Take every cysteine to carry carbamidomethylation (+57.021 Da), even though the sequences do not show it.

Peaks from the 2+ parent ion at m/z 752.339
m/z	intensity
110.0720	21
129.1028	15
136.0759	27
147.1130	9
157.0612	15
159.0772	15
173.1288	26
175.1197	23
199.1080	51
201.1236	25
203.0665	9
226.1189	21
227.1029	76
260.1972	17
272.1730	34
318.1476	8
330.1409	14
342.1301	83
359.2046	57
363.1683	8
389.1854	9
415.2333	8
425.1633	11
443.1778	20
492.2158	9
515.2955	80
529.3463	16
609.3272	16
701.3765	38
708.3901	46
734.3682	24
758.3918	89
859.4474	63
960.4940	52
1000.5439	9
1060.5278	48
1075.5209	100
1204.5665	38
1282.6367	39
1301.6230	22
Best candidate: SDPEDTTGWGVSPR - very high
Modifications: none | Molecular formula: C63H94N18O25 | Calculated monoisotopic mass: 1502.6638 Da | Matched intensity: 66% | Cleavages seen: 11 of 13 | From protein: Serine/threonine-protein phosphatase 4 catalytic subunit (PPP4C, P60510) | Location: 198-211 | Organism: Homo sapiens | Measured neutral mass: 1502.663 Da
Fragment matches:
* 175.1197 = y1 +R
* 272.1730 = y2 +P
* 359.2046 = y3 +S
* 515.2955 = y5 +GV
* 701.3765 = y6 +W
* 758.3918 = y7 +G
* 859.4474 = y8 +T
* 960.4940 = y9 +T
* 1075.5209 = y10 +D
* 1204.5665 = y11 +E
* 1301.6230 = y12 +P
* 203.0665 = b2 +SD
* 159.0772 = internal TG
* 199.1080 = internal PE-CO
* 227.1029 = internal PE
* 342.1301 = internal DPE
* 443.1778 = internal PEDT

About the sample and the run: In terms of species, the sample is from Homo sapiens. The sample: strain: HEK293T; material: cells; method: Q Exactive, data-dependent MS/MS. Ion dissociation was performed by HCD.